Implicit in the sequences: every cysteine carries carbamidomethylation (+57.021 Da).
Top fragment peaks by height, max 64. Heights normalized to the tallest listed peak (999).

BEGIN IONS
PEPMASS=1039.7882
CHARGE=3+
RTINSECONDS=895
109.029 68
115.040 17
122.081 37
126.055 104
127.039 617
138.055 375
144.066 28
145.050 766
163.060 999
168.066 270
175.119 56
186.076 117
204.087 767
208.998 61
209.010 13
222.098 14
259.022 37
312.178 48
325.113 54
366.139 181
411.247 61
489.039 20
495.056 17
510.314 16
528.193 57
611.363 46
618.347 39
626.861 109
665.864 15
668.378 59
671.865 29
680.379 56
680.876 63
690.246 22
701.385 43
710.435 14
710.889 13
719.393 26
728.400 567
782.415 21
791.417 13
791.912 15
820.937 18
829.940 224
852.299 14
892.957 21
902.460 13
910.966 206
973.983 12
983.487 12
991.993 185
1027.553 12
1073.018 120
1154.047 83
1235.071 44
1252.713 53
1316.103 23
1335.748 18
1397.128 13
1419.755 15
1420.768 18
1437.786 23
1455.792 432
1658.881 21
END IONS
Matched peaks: y1 +R 175.119, y2 +H 312.178, y3 +V 411.247, y4 +V 510.314, y5 +T 611.363, y6 +V 710.435, oxonium HexNAc fragment 138.055, oxonium HexNAc fragment 144.066, oxonium HexNAc-2H2O 168.066, oxonium HexNAc-H2O 186.076, oxonium HexNAc 204.087, oxonium HexHexNAc 366.139, oxonium Hex2HexNAc 528.193, Y0²⁺ 626.861, Y1²⁺ 728.400, Y2²⁺ 829.940, Y3²⁺ 910.966, Y4²⁺ 991.993, Y5²⁺ 1073.018, Y0 1252.713, Y1 1455.792, Y2 1658.881
Match: VSNKN[Glycan:HexNAc2Hex9]VTVVHR
Conf.: fairly confident
Share of listed intensity explained: 52%
Bonds covered: 6 of 10
Stretches of unproven order: V1-N5

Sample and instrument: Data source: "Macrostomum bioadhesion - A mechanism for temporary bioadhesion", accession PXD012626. Taxon: Macrostomum lignano. The sample: strain: DV1. Digested with trypsin. The fragmentation method was HCD, and the measurements were made on Q Exactive.